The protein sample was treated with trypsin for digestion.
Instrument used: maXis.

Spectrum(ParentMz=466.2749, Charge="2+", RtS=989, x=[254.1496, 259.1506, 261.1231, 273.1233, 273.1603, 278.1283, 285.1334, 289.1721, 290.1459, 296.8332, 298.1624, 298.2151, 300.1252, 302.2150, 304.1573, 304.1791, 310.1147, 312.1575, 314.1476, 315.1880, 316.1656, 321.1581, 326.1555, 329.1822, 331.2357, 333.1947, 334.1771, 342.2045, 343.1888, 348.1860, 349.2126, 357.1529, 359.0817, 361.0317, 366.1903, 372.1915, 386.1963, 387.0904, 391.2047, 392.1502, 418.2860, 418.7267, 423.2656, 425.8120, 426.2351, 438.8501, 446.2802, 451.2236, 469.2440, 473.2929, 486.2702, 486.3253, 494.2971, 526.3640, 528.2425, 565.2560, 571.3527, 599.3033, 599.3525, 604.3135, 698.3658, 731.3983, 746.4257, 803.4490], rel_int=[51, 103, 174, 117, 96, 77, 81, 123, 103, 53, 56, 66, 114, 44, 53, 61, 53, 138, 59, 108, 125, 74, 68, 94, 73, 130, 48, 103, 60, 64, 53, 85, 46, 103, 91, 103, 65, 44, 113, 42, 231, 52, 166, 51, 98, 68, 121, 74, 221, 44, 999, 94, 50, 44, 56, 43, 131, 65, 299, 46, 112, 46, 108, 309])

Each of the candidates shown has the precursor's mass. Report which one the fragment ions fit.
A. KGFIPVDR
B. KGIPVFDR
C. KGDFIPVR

(A)

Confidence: almost certain
Explained peaks: y(2)-NH3 273.1233, y(2) 290.1459, int PVD 312.1575, b(3)-H2O 315.1880, b(3)-NH3 316.1656, b(3) 333.1947, y(3)-NH3 372.1915, a(4) 418.2860, b(4) 446.2802, y(4)-NH3 469.2440, y(4) 486.2702, y(5) 599.3525, y(6) 746.4257, y(7) 803.4490